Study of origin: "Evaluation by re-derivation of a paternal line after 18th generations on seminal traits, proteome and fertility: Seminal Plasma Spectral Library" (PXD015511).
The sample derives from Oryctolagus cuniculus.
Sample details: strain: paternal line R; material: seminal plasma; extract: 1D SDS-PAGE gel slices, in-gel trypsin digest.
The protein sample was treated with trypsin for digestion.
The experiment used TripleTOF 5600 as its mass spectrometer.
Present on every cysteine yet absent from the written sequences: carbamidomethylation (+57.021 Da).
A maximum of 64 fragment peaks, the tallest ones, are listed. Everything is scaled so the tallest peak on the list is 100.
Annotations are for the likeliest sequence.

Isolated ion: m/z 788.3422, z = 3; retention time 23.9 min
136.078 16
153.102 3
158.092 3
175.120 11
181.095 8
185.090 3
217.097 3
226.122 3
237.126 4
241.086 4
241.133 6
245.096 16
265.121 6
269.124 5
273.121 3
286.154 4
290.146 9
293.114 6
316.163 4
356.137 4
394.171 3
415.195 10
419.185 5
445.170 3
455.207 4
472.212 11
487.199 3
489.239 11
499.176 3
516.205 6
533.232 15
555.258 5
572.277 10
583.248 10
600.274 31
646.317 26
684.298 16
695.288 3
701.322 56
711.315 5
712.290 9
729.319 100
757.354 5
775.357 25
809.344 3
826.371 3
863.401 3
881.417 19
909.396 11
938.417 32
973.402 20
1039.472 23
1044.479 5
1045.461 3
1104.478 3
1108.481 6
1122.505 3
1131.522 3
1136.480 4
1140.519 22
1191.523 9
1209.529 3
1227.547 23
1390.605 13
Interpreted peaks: 175.120 y1 | 290.146 y2 | 419.185 y3 | 533.232 y4 | 646.317 y5 | 775.357 y6 | 938.417 y7 | 1039.472 y8 | 1140.519 y9 | 1227.547 y10 | 1390.605 y11 | 286.154 b2 | 415.195 b3 | 472.212 b4 | 600.274 b5 | 729.319 b6 | 826.371 b7 | 973.402 b8 | 487.199 b8++ | 1136.480 b9 | 158.092 y1-NH3 | 273.121 y2-NH3 | 516.205 y4-NH3 | 757.354 y6-H2O | 1122.505 y9-H2O | 1209.529 y10-H2O | 269.124 b2-NH3 | 583.248 b5-NH3 | 711.315 b6-H2O | 712.290 b6-NH3 | 809.344 b7-NH3 | 572.277 a5 | 701.322 a6 | 1108.481 a9 | 237.126 int. TY-CO | 245.096 int. PM[Oxidation] | 265.121 int. TY | 293.114 int. YE | 136.078 imm. Y
ID: REEGQEPM[Oxidation]YSTTYELNEDR (0.99)
Error: +1.2 ppm; Matched intensity: 80%; Bond coverage: 17 of 18; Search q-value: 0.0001; From protein: Lipocalin 2 (LCN2, G1TRW8); Position in protein: 64-82; Protein's organism: Oryctolagus cuniculus; Order not shown by the fragments: R1-E2